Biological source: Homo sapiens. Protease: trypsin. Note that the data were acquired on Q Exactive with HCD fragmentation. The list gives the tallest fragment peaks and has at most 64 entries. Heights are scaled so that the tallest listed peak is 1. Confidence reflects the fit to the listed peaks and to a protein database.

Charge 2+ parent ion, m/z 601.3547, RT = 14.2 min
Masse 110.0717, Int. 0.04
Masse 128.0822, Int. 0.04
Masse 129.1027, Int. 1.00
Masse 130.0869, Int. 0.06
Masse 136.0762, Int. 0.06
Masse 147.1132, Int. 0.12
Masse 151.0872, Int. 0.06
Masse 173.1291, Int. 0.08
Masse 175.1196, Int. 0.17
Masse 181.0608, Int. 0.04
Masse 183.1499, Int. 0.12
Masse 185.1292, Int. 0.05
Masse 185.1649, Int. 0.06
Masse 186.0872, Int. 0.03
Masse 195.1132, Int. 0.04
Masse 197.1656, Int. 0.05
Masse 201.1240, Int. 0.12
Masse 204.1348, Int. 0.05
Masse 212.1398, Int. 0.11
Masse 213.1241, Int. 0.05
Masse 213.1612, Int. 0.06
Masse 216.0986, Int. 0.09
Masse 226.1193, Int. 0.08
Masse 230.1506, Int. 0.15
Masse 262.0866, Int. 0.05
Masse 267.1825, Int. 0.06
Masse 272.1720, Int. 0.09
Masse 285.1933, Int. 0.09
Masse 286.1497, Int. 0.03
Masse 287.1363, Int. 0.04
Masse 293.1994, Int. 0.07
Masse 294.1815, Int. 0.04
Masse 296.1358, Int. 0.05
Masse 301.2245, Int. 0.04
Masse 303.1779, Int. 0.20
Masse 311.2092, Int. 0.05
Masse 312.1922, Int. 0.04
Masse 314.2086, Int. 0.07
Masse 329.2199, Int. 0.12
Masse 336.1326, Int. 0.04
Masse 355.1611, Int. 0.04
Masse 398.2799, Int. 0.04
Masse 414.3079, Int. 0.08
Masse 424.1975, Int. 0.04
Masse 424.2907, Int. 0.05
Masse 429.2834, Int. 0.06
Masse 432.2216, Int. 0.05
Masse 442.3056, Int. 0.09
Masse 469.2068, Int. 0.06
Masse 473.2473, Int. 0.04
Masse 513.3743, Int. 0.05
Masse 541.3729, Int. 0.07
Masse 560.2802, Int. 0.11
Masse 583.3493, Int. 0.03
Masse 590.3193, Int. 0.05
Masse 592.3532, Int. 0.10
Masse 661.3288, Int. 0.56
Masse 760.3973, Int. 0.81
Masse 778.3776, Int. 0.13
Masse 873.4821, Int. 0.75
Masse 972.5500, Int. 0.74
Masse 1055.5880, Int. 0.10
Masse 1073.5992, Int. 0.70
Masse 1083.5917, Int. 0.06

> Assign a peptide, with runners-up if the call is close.
  KTVIVTQEQR | 90%

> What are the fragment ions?
175.1196 y1
303.1779 y2
432.2216 y3
560.2802 y4
661.3288 y5
760.3973 y6
873.4821 y7
972.5500 y8
1073.5992 y9
230.1506 b2
329.2199 b3
442.3056 b4
541.3729 b5
286.1497 y2-17
1055.5880 y9-18
212.1398 b2-18
213.1241 b2-17
311.2092 b3-18
312.1922 b3-17
424.2907 b4-18
301.2245 a3
414.3079 a4
513.3743 a5
173.1291 TV-28 internal
185.1649 VI-28 internal
201.1240 TV internal
213.1612 VI internal
314.2086 TVI internal

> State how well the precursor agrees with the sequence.
By calculation the m/z is 601.3486, which means an error of +10.2 ppm.

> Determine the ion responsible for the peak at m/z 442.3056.
Ion b4 is the peak at m/z 442.3056: the first 4 residues (KTVI), charge 1+.